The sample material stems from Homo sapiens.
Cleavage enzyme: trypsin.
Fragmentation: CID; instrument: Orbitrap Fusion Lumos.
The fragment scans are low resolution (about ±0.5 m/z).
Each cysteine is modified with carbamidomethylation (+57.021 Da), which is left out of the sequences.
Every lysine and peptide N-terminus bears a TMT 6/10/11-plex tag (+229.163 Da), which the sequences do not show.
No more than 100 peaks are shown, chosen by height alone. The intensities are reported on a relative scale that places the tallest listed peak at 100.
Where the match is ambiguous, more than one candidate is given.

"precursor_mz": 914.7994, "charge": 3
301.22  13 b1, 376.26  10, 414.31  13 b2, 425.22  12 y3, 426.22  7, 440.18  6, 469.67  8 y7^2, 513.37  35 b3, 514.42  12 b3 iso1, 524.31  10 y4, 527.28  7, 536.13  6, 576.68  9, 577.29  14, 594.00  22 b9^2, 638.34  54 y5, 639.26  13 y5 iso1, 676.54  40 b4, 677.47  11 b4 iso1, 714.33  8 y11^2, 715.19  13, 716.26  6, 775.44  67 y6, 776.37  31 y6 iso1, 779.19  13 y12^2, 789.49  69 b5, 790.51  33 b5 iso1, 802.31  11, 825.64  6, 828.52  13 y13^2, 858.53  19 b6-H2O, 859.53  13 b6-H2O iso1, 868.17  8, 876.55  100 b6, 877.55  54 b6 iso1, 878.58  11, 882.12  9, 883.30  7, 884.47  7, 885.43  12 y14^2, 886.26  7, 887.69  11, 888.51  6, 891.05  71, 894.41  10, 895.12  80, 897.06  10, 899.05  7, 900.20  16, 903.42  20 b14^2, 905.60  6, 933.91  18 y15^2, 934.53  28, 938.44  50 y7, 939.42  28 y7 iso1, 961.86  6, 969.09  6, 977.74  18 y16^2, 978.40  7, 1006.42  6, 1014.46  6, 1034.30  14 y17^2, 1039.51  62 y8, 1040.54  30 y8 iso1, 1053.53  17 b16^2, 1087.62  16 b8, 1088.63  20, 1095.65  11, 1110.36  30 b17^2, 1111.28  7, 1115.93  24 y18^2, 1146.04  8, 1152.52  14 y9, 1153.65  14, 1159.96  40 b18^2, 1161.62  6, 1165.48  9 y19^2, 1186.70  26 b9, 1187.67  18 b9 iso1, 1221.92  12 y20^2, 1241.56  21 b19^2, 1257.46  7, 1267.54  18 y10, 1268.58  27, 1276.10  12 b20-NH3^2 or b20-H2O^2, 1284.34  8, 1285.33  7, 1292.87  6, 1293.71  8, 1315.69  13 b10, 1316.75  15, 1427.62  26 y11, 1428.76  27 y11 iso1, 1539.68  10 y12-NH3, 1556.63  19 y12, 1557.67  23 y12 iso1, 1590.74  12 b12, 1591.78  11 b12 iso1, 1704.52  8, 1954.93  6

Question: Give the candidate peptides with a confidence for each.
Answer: ALVYLSPNVECDLTYHNVYSR
Confidence: confident, 99%